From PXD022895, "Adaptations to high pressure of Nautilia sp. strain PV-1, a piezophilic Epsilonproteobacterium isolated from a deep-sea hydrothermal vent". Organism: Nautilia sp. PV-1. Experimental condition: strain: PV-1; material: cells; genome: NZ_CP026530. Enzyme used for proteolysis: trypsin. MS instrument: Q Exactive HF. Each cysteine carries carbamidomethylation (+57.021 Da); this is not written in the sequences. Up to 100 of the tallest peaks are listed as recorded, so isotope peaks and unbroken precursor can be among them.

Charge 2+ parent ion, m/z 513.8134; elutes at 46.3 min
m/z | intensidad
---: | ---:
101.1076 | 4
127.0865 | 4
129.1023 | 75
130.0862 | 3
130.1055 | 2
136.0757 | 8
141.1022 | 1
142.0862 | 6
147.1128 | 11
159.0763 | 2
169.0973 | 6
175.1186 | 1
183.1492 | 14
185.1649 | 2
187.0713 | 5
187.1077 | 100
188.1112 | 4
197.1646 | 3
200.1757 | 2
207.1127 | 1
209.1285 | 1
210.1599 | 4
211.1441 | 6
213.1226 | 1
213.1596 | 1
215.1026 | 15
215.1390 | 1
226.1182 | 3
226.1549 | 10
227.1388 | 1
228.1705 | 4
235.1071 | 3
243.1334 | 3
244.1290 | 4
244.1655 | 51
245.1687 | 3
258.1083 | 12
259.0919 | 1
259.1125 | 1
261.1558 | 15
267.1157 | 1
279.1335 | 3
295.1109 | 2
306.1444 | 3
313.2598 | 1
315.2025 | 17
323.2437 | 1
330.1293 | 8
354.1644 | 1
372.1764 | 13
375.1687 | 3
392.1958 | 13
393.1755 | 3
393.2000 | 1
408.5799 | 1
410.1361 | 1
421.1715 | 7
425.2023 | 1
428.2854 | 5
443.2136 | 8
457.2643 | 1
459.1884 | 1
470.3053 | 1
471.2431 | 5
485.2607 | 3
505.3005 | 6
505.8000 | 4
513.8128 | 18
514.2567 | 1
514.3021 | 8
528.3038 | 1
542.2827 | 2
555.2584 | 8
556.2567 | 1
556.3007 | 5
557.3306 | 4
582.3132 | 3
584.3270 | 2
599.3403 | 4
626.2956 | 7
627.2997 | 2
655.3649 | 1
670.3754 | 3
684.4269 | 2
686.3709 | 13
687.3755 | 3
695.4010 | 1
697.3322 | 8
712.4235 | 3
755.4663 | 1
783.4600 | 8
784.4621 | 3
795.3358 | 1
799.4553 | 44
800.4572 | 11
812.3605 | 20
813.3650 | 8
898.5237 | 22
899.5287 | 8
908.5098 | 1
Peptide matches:
1) KVIEEIAPK, probability 99%
PTMs: none
Chemical formula: C47H83N11O14
Intensity explained: 53%
Observed mass: 1025.612 Da
Stretches of unproven order: none
Peaks accounted for: 147.1128 y1+, 244.1655 y2+, 315.2025 y3+, 428.2854 y4+, 557.3306 y5+, 686.3709 y6+, 799.4553 y7+, 898.5237 y8+, 228.1705 b2+, 599.3403 b5+, 712.4235 b6+, 783.4600 b7+, 129.1023 y1-H2O+, 130.0862 y1-NH3+, 226.1549 y2-H2O+, 227.1388 y2-NH3+, 210.1599 b2-H2O+, 211.1441 b2-NH3+, 323.2437 b3-H2O+, 582.3132 b5-NH3+, 695.4010 b6-NH3+, 101.1076 a1+, 200.1757 a2+, 313.2598 a3+, 684.4269 a6+, 755.4663 a7+, 505.3005 prec-NH3++, 513.8128 prec++, 354.1644 int. IEE-H2O, 372.1764 int. IEE, 443.2136 int. EEIA, 471.2431 int. VIEE, 485.2607 int. IEEI, 130.1055 y1-H2O+ M+1, 245.1687 y2+ M+1, 505.8000 prec-NH3++ M+1, 687.3755 y6+ M+1, 784.4621 b7+ M+1, 800.4572 y7+ M+1, 899.5287 y8+ M+1